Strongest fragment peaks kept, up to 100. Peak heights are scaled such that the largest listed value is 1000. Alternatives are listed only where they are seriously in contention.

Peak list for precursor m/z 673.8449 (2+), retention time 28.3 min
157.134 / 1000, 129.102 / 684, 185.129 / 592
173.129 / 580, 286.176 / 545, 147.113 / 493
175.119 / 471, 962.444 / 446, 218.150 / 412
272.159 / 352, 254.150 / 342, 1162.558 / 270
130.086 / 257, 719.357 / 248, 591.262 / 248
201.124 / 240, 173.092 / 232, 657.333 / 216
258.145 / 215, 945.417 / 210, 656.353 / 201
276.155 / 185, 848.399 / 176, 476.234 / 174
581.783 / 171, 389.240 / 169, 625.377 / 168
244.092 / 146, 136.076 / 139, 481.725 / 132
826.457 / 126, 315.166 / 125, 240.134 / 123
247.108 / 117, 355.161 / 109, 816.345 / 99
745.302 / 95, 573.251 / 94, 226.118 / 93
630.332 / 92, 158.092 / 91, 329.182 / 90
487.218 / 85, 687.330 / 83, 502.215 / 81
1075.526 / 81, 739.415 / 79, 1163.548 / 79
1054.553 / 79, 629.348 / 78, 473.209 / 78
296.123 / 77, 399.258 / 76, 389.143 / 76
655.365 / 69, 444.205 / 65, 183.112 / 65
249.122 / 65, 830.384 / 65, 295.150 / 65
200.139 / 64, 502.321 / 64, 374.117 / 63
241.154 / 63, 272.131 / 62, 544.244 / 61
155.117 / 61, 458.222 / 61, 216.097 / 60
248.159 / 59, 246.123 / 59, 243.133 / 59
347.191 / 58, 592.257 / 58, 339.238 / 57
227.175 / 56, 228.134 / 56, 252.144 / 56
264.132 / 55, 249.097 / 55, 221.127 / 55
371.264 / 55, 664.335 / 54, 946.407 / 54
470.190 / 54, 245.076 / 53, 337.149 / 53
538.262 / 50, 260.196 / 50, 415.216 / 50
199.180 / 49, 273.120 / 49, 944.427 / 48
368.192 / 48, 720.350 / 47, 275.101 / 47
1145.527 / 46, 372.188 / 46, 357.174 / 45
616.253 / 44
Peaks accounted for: 129.102 y1-H2O; 130.086 y1-NH3; 147.113 y1; 157.134 a2; 185.129 b2; 200.139 y2-H2O; 201.124 y2-NH3; 216.097 internal NE-CO; 218.150 y2; 228.134 internal IN; 240.134 internal EK-H2O; 244.092 internal NE; 245.076 internal DE; 254.150 b3-H2O; 258.145 internal EK; 272.159 b3; 315.166 internal SIN; 329.182 y3-H2O; 347.191 y3; 357.174 internal INE; 372.188 internal NEK; 374.117 internal DEE; 458.222 y4-H2O; 473.209 y8-NH3++; 476.234 y4; 481.725 y8++; 487.218 internal NEKD; 502.215 internal EKDE; 538.262 y9++; 573.251 y5-H2O; 581.783 y10++; 591.262 y5; 719.357 y6; 830.384 y7-H2O; 848.399 y7; 944.427 y8-H2O; 945.417 y8-NH3; 962.444 y8; 1075.526 y9; 1145.527 y10-NH3; 1162.558 y10
Leading candidate: ALSINEKDEEAK, probability 99%
Elemental formula: C56H95N15O23
Calculated mass: 1345.6725 Da
Precursor mass error: +2.0 ppm
Species: Treponema denticola
Observed mass: 1345.675 Da
Residues whose order the peaks leave open: A1-L2

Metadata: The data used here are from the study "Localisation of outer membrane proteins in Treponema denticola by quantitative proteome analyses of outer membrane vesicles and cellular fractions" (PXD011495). Origin (species): Treponema denticola ATCC 35405. Conditions of this sample: strain: ATCC 35405. Proteins were subjected to digestion with trypsin. Acquisition details: instrument Q Exactive, fragmentation HCD.